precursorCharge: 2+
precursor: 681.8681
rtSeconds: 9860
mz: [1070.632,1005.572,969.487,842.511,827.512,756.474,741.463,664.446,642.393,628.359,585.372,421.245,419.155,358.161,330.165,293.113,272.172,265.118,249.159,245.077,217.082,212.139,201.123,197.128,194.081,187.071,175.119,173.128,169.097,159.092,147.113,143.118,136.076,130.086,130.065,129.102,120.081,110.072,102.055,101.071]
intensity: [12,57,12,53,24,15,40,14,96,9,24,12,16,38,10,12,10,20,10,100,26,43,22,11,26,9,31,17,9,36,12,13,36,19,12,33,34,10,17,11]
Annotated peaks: 102.055 = Imm-E; 136.076 = Imm-Y; 173.128 = TV-CO internal; 175.119 = y(1); 201.123 = TV internal; 217.082 = a(2); 245.077 = b(2); 265.118 = YT internal; 330.165 = a(3); 358.161 = b(3); 585.372 = y(5); 642.393 = y(6); 741.463 = y(7); 842.511 = y(8); 1005.572 = y(9)
Sequence: DEIYTVGPITVR [0.99]
PTMs: none
Bonds covered: 7 of 11
Measured neutral mass: 1361.722 Da
Termini: one end was not made by the enzyme
Order not fixed by the main ion series: D1-E2, P8-V11

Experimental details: The protease here was trypsin. Instrument: Q Exactive (fragmentation by HCD).